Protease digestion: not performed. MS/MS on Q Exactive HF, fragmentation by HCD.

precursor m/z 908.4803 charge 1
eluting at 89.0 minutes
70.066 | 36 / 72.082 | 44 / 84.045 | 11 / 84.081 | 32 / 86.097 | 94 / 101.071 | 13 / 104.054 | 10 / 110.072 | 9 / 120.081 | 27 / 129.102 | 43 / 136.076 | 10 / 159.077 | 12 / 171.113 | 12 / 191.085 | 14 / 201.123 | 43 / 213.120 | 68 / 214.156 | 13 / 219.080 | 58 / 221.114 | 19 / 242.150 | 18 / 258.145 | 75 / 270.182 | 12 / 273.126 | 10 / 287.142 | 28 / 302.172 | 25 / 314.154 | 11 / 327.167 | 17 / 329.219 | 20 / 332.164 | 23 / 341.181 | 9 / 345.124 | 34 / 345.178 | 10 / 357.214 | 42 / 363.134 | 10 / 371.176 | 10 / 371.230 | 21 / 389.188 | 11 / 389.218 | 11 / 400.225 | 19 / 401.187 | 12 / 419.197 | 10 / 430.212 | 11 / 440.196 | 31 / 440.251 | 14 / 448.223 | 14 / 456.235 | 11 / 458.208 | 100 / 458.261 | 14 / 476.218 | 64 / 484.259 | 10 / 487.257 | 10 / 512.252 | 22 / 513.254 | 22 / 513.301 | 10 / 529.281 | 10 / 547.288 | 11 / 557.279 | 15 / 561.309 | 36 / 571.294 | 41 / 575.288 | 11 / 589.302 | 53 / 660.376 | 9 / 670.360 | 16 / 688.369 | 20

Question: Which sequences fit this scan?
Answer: SMISGLVTT
Posterior probability: 99%

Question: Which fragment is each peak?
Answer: 72.082 is imm. V | 86.097 is imm. L/I | 104.054 is imm. M | 191.085 is a2 | 219.080 is b2 | 221.114 is y2 | 258.145 is internal ISG | 270.182 is internal GLV | 302.172 is y3-H2O | 332.164 is b3 | 357.214 is internal SGLV | 371.230 is internal ISGL | 389.188 is internal MISG | 401.187 is b4-H2O | 419.197 is b4 | 448.223 is a5 | 458.208 is b5-H2O | 476.218 is b5 | 561.309 is a6 | 571.294 is b6-H2O | 589.302 is b6 | 660.376 is a7 | 670.360 is b7-H2O | 688.369 is b7

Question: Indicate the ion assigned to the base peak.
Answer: The ion b5-H2O gives the peak at m/z 458.208; it corresponds to the first 5 residues (SMISG), charge 1+ after loss of water.